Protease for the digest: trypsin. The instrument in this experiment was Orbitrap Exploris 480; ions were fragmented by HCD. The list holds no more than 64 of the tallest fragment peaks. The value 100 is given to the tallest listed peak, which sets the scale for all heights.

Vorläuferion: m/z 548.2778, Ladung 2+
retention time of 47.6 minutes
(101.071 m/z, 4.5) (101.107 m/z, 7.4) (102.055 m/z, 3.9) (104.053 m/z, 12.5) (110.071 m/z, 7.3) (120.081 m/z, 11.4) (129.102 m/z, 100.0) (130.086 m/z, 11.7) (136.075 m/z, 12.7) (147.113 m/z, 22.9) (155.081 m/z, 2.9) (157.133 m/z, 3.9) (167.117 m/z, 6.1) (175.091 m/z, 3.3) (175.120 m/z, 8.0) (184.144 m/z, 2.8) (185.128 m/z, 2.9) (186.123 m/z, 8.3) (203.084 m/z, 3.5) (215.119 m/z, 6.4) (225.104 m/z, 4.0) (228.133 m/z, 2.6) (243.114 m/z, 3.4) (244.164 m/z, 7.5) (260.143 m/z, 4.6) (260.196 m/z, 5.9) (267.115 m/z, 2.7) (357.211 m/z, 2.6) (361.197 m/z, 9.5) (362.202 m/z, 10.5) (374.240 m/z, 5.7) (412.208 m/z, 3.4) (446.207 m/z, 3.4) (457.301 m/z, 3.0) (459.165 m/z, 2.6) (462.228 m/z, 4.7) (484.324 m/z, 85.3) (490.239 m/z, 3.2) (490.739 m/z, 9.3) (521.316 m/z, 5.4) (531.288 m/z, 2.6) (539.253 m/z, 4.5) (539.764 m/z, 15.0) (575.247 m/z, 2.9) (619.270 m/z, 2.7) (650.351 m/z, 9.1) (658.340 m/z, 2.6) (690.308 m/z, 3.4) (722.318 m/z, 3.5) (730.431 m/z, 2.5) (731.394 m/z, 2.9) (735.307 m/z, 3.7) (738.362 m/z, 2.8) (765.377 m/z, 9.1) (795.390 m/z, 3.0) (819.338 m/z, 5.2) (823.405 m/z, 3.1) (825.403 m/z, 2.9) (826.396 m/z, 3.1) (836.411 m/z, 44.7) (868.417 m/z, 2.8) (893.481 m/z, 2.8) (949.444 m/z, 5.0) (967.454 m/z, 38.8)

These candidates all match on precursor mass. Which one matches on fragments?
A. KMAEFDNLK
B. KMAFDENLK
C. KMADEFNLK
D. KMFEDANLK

Candidate C.

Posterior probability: 0.99
Peak annotations: a1 101.107, imm(E) 102.055, imm(M) 104.053, imm(F) 120.081, y1-H2O 129.102, y1-NH3 130.086, y1 147.113, b2-NH3 243.114, b2 260.143, y2 260.196, y3-NH3 357.211, y3 374.240, b4 446.207, p-NH3²⁺ 539.764, b5 575.247, y5 650.351, b6 722.318, y6 765.377, b7-NH3 819.338, y7 836.411, b8 949.444, y8 967.454